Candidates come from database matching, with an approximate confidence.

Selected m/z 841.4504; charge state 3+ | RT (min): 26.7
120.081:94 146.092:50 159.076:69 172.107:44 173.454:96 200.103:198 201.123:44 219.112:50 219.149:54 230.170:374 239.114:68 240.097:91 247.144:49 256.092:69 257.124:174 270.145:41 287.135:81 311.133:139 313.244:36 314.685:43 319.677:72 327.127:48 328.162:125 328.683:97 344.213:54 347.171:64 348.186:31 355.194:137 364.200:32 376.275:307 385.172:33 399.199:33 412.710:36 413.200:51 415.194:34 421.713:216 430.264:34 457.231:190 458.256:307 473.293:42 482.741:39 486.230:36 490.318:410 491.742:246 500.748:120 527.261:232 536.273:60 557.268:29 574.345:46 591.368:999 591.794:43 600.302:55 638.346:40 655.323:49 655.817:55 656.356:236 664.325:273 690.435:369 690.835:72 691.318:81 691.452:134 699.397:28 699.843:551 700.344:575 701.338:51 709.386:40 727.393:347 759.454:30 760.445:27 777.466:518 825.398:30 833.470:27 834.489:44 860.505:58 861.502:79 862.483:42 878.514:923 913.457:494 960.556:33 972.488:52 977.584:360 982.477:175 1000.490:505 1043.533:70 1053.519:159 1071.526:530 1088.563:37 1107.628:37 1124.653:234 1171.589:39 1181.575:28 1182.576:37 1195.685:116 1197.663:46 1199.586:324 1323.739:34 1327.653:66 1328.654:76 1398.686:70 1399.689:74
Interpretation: (tmt)-NNPTADASAQQAFVTSVTNK(tmt) (confidence 0.90)
Modified residues: a TMT 6/10/11-plex tag on the N-terminus and a TMT 6/10/11-plex tag on K20
Precursor mass error: +4.6 ppm
Bond coverage: 17 of 19
Neutral mass: 2521.329 Da
Order not fixed by the main ion series: P3-T4, D6-A7
Labelled peaks: 376.275 [y1], 490.318 [y2], 591.368 [y3], 690.435 [y4], 777.466 [y5], 878.514 [y6], 977.584 [y7], 1124.653 [y8], 1195.685 [y9], 1323.739 [y10], 344.213 [b1], 458.256 [b2], 656.356 [b4], 727.393 [b5], 913.457 [b7], 1000.490 [b8], 1071.526 [b9], 1199.586 [b10], 1327.653 [b11], 1398.686 [b12], 473.293 [y2-NH3], 574.345 [y3-NH3], 759.454 [y5-H2O], 760.445 [y5-NH3], 860.505 [y6-H2O], 960.556 [y7-NH3], 1107.628 [y8-NH3], 638.346 [b4-H2O], 709.386 [b5-H2O], 825.398 [b6-NH3], 982.477 [b8-H2O], 1053.519 [b9-H2O], 1181.575 [b10-H2O], 430.264 [a2], 699.397 [a5], 972.488 [a8], 1043.533 [a9], 1171.589 [a10], 159.076 [int AS], 172.107 [int AQ-CO], 200.103 [int AQ], 201.123 [int VT], 219.112 [int AF], 219.149 [int FV-CO], 247.144 [int FV], 257.124 [int QQ], 270.145 [int PTA], 287.135 [int SAQ], 328.162 [int AQQ], 347.171 [int QAF], 385.172 [int PTAD], 399.199 [int AQQA], 415.194 [int SAQQ], 120.081 [immonium F], 230.170 [intact tag], 1182.576 [b10-H2O iso1], 1328.654 [b11 iso1], 1399.689 [b12 iso1]

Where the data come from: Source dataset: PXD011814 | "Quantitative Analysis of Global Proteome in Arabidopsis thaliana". The biological source of the sample is Arabidopsis thaliana. The protease used was trypsin. These are HCD spectra acquired on Q Exactive.